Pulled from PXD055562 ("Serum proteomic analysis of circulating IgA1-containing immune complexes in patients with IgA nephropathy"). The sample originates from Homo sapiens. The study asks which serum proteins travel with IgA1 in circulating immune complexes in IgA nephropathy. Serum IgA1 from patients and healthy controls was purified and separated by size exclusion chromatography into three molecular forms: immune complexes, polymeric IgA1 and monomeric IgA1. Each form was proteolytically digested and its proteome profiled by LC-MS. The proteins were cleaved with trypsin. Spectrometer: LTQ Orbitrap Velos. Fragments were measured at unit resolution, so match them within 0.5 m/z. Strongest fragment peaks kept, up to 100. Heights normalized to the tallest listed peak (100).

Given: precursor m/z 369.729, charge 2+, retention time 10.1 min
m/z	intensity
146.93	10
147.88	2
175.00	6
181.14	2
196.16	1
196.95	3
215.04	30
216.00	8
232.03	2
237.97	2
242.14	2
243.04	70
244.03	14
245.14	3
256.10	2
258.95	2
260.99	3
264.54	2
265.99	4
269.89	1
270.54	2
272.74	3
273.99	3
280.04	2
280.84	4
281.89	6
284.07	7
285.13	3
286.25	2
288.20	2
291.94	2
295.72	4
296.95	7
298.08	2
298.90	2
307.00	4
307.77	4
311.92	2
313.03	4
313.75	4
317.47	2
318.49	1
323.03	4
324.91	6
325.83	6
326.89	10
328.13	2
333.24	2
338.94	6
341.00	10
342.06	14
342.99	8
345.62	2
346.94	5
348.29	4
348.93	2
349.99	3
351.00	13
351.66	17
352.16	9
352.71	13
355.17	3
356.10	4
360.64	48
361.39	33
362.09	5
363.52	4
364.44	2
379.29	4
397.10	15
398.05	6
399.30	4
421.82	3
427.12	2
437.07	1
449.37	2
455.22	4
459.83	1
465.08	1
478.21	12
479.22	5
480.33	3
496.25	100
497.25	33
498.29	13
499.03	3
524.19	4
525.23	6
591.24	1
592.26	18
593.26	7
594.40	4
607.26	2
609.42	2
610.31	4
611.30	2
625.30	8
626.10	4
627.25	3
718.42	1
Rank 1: no reliable match
Observed mass: 737.443 Da